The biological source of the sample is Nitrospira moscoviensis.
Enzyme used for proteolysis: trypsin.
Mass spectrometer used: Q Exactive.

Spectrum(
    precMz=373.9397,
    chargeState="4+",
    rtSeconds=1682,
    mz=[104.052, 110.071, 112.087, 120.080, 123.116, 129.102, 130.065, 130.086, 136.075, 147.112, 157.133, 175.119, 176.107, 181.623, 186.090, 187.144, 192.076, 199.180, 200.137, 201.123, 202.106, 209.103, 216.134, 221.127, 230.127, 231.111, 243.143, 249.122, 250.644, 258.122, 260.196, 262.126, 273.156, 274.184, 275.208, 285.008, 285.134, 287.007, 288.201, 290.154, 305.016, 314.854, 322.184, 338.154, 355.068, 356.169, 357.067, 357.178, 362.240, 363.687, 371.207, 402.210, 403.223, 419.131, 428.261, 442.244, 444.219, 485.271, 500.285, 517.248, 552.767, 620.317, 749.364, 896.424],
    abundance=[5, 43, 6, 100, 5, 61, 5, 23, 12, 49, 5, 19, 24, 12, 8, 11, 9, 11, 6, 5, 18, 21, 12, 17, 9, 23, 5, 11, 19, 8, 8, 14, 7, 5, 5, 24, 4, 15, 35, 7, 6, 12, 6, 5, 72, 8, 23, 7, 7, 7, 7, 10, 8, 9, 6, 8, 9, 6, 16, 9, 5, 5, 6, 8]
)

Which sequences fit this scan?
QFIAHFEEESKK 0.99

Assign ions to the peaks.
147.112,y1
275.208,y2
362.240,y3
181.623,y3^2
620.317,y5
749.364,y6
896.424,y7
517.248,y8^2
552.767,y9^2
129.102,y1-18
130.086,y1-17
258.122,b2-18
371.207,b3-18
442.244,b4-18
290.154,b5-18^2
363.687,b6-18^2
322.184,int IAH
356.169,int AHF
110.071,Imm-H
120.080,Imm-F

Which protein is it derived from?
GMP synthase [glutamine-hydrolyzing] (guaA, A0A0K2GB03), residues 308 to 319.

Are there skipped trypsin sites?
1 found, after K11.

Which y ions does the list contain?
y1, y2, y3, y5, y6, y7, y8 and y9.

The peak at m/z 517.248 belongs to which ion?
Ion y8^2 is the peak at m/z 517.248: the last 8 residues (HFEEESKK), charge 2+.